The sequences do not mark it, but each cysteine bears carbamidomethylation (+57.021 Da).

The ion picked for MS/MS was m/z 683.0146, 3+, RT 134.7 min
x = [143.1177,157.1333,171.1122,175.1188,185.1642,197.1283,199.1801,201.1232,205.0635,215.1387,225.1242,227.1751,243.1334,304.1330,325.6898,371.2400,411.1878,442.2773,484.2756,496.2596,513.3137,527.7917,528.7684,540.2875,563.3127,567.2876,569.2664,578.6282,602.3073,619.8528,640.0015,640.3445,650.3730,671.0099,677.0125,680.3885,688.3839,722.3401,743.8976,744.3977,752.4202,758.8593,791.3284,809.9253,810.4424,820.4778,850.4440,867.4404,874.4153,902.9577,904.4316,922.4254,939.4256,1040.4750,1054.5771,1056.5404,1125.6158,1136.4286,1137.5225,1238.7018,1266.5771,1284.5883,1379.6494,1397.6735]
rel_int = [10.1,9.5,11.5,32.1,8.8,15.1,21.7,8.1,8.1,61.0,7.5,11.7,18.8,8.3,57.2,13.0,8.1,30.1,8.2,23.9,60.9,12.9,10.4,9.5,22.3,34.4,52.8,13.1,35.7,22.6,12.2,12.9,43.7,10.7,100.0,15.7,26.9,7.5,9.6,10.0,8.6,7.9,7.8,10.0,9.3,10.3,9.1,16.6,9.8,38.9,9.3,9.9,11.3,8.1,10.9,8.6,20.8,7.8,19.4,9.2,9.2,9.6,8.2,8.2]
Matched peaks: y1 175.1188; y3 371.2400; y4 442.2773; y5 513.3137; y6 650.3730; y6^2 325.6898; y8 820.4778; y9^2 484.2756; y10 1054.5771; y10^2 527.7917; y11 1125.6158; y11^2 563.3127; y12 1238.7018; y12^2 619.8528; y13^2 688.3839; y15^2 809.9253; y16^2 867.4404; y16^3 578.6282; y17^2 902.9577; y17^3 602.3073; y18^3 640.0015; b2 243.1334; b8 922.4254; b12 1284.5883; b13 1397.6735; y14-17^2 743.8976; b2-18 225.1242; b4-18 411.1878; b7-18 791.3284; b12-18 1266.5771; b13-18 1379.6494; b14-18^2 758.8593; a2 215.1387; prec-18^3 677.0125; int(GI-28) 143.1177; int(GI) 171.1122; int(PV) 197.1283; y14-17^2+i 744.3977
Interpretation: ELADDQHLASFGIHAAPVR [very high, 99%]
Modifications: none
Chemical formula: C90H139N27O28
Theoretical neutral mass: 2046.0283 Da
Precursor mass error: -3.1 ppm
Share of listed intensity explained: 70%
Cleavages seen: 16 of 18
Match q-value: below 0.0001
Measured neutral mass: 2046.022 Da

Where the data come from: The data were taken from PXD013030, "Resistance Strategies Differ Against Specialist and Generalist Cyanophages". Conditions of this sample: organism: Synechococcus; treatment: cyanophage infection. The protease used was trypsin. The mass spectrometer used was Q Exactive, with HCD as the fragmentation method.